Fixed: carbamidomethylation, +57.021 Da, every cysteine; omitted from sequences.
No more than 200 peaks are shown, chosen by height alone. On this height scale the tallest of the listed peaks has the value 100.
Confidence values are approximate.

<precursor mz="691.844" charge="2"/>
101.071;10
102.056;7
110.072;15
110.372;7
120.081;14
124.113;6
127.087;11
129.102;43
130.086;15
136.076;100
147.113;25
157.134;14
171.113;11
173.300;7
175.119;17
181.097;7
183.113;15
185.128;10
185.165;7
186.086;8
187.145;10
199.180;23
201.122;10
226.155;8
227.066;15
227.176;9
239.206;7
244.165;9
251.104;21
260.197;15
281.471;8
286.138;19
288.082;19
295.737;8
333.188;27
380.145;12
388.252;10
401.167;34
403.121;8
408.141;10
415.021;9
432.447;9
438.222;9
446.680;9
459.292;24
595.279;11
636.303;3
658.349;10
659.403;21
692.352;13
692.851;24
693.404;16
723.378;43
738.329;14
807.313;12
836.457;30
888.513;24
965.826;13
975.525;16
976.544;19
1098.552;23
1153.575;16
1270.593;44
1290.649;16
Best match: (+42.01)-SDYSTQTVAQLK
Match probability: 99%
Could also be: nothing close
Monoisotopic mass: 1381.6725 Da; Matched intensity: 32%; Backbone bonds with an ion: 7 of 11; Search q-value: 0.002; Measured neutral mass: 1381.673 Da; Residues the ladder does not order: S1-Y3, T5-Q6, T7-V8
Fragment ions: Y immonium 136.076, y1-H2O 129.102, y1 147.113, y4 459.292, y8 888.513, y6 659.403, b2-H2O 227.066, y2 260.197, y1-NH3 130.086, b7-H2O 807.313, a3 380.145, b3 408.141, y3 388.252, Q immonium 101.071, a1 102.056

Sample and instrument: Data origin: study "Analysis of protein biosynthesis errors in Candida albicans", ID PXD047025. Source species: Candida albicans. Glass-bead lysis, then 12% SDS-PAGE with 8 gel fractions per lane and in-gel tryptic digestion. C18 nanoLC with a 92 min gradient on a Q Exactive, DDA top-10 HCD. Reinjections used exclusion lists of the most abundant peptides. Conditions of this sample: strain: T0; genotype: wild type; material: cells; medium: YPD; time: exponential phase (OD 1.0-1.5). Protein cleavage by trypsin. The mass spectrometer was Q Exactive.